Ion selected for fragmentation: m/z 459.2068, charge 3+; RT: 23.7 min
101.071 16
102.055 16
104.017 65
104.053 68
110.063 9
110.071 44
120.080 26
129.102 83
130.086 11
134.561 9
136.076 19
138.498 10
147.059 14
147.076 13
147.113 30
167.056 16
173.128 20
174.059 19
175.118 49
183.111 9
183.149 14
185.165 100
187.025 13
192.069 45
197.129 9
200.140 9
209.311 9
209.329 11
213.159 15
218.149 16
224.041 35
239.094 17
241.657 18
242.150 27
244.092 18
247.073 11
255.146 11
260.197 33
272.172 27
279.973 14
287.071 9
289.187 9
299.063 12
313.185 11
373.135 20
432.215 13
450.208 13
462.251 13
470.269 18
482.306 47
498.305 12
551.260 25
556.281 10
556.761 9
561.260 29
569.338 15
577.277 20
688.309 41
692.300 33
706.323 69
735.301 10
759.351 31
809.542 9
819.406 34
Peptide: MDQELAHTSMGR
Match confidence: 0.98
Alternative assignments: none close
Chemical formula: C54H90N18O20S2 | Theoretical neutral mass: 1374.6020 Da | Error: -2.5 ppm | Matched intensity: 21% | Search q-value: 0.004 | Organism: Mus musculus
Peak identities: 175.118 y1+; 450.208 y4+; 551.260 y5+; 759.351 y7+; 247.073 b2+; 688.309 b6+; 556.761 y10-NH3++; 101.071 immonium Q; 102.055 immonium E; 104.053 immonium M; 110.071 immonium H
Probably co-isolated: VLEDSDLK/2 at m/z 459.74, with 147.113 y1+; 213.159 b2+; 260.197 y2+; 462.251 y4+; 577.277 y5+; 706.323 y6+; 819.406 y7+

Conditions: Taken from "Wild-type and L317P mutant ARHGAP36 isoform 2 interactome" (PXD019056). Sample organism: Mus musculus. The sample: strain: NIH-3T3; material: fibroblast cells; treatment: retroviral transduction of ARHGAP36-LAP; time: 24 hours after transduction; medium: DMEM with 10% calf serum; extract: LAP tandem affinity purification (anti-GFP and S-protein beads), on-bead digest. The protease used was trypsin.